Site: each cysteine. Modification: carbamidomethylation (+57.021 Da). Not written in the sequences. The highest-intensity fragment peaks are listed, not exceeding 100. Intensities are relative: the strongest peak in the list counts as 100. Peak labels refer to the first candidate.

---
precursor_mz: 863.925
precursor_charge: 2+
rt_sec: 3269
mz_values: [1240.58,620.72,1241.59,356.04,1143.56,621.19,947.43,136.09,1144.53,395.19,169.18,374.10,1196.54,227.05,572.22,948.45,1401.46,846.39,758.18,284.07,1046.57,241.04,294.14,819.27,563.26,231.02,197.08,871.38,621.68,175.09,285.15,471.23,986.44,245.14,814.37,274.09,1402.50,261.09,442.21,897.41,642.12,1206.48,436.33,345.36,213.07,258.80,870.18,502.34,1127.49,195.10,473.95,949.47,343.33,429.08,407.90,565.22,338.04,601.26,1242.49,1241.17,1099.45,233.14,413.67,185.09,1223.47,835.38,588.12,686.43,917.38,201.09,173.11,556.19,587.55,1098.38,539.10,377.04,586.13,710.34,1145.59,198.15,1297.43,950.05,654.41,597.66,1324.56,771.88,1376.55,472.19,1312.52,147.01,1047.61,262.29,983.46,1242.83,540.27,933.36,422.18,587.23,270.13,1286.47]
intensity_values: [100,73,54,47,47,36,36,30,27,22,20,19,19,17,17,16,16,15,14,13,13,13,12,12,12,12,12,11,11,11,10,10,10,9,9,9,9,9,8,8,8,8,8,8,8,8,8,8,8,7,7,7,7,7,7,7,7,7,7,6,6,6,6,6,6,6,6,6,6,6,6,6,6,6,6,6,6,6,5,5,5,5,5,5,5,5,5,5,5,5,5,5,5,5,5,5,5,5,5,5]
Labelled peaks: y1 +R 175.09 | y3 +GL 345.36 | y6 +VQN 686.43 | y7 +C 846.39 | y8 +T 947.43 | y9 +V 1046.57 | y10 +P 1143.56 | y10++ 572.22 | y11 +P 1240.58 | y11++ 620.72 | b3 +EED 374.10 | y2-H2O 270.13 | y4-NH3 442.21 | y10-H2O++ 563.26 | b2-H2O 241.04 | b3-H2O 356.04 | a2 231.02 | a5 556.19 | y8 13C 948.45 | y9 13C 1047.61 | y10 13C 1144.53
Possible sequences:
1. EEDIPPVTCVQNGLR: very high
Share of listed intensity explained: 41%; Backbone bonds with an ion: 9 of 14; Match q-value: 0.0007; Measured neutral mass: 1725.835 Da; Specificity: one end was not made by the enzyme; Stretches of unproven order: E1-D3, V10-N12, G13-L14

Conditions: Protease used: trypsin. Fragmentation was carried out by HCD. Low-resolution MS/MS; allow 0.5 m/z on fragment masses.